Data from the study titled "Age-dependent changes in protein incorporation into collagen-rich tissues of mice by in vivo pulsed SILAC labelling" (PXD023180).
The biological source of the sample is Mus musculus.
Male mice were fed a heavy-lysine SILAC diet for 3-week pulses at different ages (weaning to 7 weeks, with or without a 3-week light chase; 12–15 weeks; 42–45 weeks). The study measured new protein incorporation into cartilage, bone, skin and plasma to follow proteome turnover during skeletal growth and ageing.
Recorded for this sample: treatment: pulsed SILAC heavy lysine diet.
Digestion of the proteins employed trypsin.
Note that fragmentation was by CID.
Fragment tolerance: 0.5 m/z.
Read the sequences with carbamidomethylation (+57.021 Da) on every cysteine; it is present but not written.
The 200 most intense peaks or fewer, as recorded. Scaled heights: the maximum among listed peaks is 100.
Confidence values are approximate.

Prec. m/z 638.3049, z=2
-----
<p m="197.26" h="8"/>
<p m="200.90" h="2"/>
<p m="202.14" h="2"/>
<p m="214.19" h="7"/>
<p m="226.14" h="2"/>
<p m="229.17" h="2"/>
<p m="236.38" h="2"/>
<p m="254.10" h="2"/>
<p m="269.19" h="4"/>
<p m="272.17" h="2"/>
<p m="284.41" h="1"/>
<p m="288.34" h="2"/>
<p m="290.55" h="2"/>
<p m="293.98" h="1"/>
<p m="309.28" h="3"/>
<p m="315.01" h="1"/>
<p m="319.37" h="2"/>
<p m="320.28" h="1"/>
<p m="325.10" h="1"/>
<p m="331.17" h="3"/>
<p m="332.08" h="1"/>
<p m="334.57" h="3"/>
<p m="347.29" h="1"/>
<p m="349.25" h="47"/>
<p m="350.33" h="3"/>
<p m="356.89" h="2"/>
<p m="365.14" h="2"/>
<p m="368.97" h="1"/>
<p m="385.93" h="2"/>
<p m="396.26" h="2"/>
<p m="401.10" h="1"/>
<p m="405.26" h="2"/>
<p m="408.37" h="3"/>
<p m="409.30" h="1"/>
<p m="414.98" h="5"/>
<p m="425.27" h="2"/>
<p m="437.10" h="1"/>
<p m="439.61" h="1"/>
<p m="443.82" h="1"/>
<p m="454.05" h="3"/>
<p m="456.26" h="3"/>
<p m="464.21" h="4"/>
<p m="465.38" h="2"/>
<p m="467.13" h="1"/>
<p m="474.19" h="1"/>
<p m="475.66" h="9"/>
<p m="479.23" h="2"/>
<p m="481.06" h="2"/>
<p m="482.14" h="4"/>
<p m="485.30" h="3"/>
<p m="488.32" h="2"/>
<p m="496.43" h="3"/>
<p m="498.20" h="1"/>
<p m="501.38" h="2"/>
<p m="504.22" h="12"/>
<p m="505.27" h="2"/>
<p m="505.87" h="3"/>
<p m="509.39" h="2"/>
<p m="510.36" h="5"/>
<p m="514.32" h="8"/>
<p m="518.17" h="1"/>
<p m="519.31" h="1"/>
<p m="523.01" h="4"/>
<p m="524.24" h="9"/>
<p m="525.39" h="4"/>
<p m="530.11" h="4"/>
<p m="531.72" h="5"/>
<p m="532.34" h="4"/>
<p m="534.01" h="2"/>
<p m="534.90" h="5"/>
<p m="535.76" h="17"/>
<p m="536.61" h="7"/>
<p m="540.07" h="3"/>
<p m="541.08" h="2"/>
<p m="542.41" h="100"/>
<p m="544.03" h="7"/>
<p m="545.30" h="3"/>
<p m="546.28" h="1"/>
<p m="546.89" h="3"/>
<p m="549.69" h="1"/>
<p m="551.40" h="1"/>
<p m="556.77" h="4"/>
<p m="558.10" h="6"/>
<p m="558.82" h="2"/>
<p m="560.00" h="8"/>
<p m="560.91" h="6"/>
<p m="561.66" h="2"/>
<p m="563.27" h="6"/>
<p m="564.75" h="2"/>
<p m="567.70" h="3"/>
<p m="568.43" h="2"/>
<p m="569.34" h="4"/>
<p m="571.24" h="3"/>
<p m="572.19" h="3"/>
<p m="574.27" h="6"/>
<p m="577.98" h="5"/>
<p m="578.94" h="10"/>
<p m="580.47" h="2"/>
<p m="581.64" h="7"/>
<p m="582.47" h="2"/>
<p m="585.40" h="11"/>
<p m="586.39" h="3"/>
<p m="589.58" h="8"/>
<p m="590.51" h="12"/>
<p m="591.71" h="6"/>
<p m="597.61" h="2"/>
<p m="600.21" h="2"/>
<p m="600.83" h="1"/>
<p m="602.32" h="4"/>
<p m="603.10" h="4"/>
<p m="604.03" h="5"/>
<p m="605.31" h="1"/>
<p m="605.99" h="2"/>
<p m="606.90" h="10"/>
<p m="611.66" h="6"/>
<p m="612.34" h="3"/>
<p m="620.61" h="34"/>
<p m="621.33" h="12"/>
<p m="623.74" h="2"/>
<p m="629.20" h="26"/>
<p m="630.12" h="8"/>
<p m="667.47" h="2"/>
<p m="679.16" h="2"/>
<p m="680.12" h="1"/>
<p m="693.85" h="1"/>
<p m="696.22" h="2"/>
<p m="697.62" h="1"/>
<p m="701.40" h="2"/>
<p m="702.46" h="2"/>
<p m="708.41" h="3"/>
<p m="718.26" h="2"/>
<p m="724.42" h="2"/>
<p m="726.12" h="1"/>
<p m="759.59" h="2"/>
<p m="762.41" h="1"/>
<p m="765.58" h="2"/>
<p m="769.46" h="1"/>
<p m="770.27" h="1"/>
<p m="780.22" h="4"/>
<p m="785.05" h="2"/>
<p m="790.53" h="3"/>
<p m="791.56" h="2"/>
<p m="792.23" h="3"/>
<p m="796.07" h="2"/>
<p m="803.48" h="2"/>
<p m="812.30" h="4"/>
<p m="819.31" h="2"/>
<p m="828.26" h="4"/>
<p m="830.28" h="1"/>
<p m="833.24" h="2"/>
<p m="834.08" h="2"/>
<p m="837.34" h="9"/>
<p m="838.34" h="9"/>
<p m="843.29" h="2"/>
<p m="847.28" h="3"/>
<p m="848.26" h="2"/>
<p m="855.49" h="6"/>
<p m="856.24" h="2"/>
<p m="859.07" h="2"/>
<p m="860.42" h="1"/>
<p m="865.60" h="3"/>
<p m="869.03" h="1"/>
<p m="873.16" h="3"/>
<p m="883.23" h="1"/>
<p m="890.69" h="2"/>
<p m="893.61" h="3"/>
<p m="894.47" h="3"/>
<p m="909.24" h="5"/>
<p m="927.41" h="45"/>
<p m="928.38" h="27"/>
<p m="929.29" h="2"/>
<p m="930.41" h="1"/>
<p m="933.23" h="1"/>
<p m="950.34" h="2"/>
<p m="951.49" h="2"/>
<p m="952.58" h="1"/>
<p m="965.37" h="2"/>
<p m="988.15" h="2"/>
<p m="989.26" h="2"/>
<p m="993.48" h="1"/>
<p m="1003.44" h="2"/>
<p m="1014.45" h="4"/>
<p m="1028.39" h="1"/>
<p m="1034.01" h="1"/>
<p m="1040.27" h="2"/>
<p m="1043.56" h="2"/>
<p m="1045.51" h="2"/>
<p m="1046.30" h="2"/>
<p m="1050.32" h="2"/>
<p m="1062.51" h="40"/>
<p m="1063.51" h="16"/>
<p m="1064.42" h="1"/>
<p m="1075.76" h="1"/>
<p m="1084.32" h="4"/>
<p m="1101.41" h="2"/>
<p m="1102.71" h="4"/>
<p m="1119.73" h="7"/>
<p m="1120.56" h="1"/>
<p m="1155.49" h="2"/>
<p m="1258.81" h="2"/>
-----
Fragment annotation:
| m/z | ion |
|---|---|
| 214.19 | b(2) |
| 349.25 | y(3) |
| 350.33 | y(3) isotope |
| 464.21 | y(4) |
| 465.38 | y(4) isotope |
| 542.41 | b(11)-H2O++ |
| 574.27 | y(5)-H2O |
| 629.20 | precursor-H2O++ |
| 812.30 | b(8) |
| 837.34 | y(8) |
| 927.41 | b(9) |
| 928.38 | b(9) isotope |
| 965.37 | y(9) |
| 1014.45 | b(10) |
| 1062.51 | y(10) |
| 1063.51 | y(10) isotope |
Ranked matches:
* GRPQGTSQDSSR [98%]
Modified residues: none
Elemental formula: C48H82N20O21
Precursor mass error: -0.9 ppm
Matched intensity: 36%
Bonds covered: 6 of 11
Protein's organism: Mus musculus
Residues the ladder does not order: G1-R2, G5-Q8, S11-R12